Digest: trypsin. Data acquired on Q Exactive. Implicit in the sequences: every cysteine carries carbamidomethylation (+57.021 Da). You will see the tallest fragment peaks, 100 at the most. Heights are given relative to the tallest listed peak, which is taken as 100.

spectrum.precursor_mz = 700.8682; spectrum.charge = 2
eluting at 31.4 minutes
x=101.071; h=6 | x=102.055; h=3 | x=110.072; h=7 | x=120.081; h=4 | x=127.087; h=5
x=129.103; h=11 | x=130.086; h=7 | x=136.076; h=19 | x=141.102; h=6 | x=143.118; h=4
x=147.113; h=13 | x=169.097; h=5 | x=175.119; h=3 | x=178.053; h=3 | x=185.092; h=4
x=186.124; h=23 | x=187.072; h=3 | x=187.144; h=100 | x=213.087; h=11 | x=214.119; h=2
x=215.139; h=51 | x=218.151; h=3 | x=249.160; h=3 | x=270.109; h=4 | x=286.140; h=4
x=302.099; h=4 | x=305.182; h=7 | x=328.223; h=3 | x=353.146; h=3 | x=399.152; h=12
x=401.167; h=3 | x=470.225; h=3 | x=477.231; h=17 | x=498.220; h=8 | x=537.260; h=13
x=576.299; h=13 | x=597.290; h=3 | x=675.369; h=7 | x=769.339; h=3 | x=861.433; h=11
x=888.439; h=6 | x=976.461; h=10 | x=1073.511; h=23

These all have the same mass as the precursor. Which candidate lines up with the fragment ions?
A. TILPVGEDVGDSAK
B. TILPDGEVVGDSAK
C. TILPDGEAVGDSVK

The answer is TILPDGEVVGDSAK, option B. Matched b and y fragment ions: 10 for A, 12 for B and 8 for C.

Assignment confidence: 99%
Ions assigned:
a2: 187.144
b2: 215.139
y11: 1073.511
y5: 477.231
y11 2+: 537.260
y1: 147.113
y6: 576.299
int PDGE: 399.152
y9: 861.433
y1-H2O: 129.103
int PD: 213.087
y10: 976.461
int PDGEV: 498.220
y1-NH3: 130.086
y7: 675.369
y3: 305.182
int PD-CO: 185.092
int PDG: 270.109
int GEV: 286.140
int DGE: 302.099
int DGEV: 401.167
immonium E: 102.055
int GE: 187.072
int PDGEVV: 597.290
y2: 218.151
b3: 328.223